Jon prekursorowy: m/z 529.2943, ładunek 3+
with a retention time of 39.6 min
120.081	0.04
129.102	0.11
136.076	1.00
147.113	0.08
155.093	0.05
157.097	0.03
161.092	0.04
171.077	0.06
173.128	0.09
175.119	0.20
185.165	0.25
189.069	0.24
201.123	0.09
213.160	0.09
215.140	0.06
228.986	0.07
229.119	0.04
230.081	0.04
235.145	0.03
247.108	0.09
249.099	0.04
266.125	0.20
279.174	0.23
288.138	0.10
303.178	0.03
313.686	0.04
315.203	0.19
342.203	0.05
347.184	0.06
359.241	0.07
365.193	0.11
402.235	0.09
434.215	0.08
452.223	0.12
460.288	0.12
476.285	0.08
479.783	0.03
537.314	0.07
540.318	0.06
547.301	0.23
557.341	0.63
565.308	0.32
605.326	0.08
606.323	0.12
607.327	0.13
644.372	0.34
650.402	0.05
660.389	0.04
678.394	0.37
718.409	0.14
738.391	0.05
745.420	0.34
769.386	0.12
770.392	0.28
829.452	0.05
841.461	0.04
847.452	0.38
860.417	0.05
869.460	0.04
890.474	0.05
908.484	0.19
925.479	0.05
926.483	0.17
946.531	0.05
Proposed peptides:
1. HQVSILYTSPTAIR (secure, 99%)
PTMs: none
Monoisotopic mass: 1584.8624 Da
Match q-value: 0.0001
Order not shown by the fragments: H1-Q2, A12-I13
Labelled peaks:
  175.119 y1+ +R
  359.241 y3+ +AI
  460.288 y4+ +T
  557.341 y5+ +P
  279.174 y5++
  644.372 y6+ +S
  745.420 y7+ +T
  908.484 y8+ +Y
  266.125 b2+ +HQ
  365.193 b3+ +V
  452.223 b4+ +S
  565.308 b5+ +I
  678.394 b6+ +L
  841.461 b7+ +Y
  540.318 y5-NH3+
  313.686 y6-H2O++
  890.474 y8-H2O+
  249.099 b2-NH3+
  347.184 b3-H2O+
  434.215 b4-H2O+
  547.301 b5-H2O+
  660.389 b6-H2O+
  925.479 b8-NH3+
  537.314 a5+
  650.402 a6+
  173.128 internal SI-CO
  201.123 internal SI
  136.076 Y immonium
Likely interfering peptide: MGVYGFSPAK, charge 2, m/z 528.76; its peaks: y1+ 147.113, b2+ 189.069, b3+ 288.138, y3+ 315.203, y4+ 402.235, y6+ 606.323, y7+ 769.386

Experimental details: Sample details: organism: Metallosphaera javensis; material: whole cells; treatment: none (host monoculture). The protease used was trypsin. Acquisition: HCD on Orbitrap Exploris 480.